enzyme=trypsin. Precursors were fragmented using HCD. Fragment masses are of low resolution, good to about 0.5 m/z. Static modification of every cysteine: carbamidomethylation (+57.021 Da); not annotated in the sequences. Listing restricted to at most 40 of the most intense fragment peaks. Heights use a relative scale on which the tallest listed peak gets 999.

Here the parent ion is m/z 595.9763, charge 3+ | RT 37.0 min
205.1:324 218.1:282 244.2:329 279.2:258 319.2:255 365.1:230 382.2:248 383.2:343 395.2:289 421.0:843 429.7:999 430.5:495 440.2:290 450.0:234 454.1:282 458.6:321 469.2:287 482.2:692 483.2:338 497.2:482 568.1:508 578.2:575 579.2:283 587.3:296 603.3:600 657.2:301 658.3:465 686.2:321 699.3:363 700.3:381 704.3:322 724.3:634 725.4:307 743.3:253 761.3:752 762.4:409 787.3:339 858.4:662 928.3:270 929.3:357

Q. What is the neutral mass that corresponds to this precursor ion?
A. Taking the proton mass 1.00728 off the m/z and then multiplying by 3 gives 1784.907 Da.

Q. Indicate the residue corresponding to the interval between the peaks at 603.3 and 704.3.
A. A difference of 101.0 is observed; it matches threonine (T), residue mass 101.0.

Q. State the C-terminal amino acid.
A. K, lysine.

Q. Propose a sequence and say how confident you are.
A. SGTHVLEFGPGTGNLTAK - high, 99%

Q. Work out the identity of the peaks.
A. [(429.7, "y9(2+)"), (761.3, "y8"), (482.2, "b5"), (858.4, "y9"), (724.3, "b7"), (603.3, "y6"), (762.4, "y8+i"), (383.2, "b4"), (704.3, "y7"), (458.6, "y10(2+)"), (725.4, "b7+i"), (587.3, "y12-H2O(2+)"), (454.1, "a5"), (218.1, "y2"), (928.3, "b9"), (319.2, "y3"), (743.3, "y8-H2O"), (365.1, "b4-H2O")]

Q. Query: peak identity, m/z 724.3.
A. mz=724.3; ion=b7; description=the first 7 residues (SGTHVLE), charge 1+

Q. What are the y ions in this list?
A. y2, y3, y6, y7, y8, y9 and y10.